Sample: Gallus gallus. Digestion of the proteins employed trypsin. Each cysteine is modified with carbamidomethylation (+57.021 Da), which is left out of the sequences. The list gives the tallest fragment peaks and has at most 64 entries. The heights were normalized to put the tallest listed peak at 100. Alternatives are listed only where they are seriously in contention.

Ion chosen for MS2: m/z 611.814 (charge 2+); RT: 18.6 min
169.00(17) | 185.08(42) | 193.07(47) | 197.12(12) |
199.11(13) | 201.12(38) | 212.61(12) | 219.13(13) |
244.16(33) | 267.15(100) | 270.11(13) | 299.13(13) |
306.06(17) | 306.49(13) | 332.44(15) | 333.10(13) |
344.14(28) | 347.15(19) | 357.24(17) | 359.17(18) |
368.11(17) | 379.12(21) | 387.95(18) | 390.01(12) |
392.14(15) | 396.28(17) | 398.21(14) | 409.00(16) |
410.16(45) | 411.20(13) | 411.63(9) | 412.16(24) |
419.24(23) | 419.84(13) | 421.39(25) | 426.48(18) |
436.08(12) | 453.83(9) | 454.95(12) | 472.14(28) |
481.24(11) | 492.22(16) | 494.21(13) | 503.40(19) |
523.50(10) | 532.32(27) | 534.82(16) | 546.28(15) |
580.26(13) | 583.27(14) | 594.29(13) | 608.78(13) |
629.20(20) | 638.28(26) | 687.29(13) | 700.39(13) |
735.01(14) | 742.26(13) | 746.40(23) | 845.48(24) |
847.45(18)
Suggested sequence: EVFFDVELPK
Reliability: 90%
Mods: none | Elemental formula: C59H87N11O17 | Monoisotopic mass: 1221.6281 Da | Matched intensity: 12% | Protein's organism: Gallus gallus | Residues whose order the peaks leave open: E1-F3, V6-E7, P9-K10
Assigned peaks:
201.12  a2
244.16  y2
357.24  y3
638.28  b5
700.39  y6
847.45  y7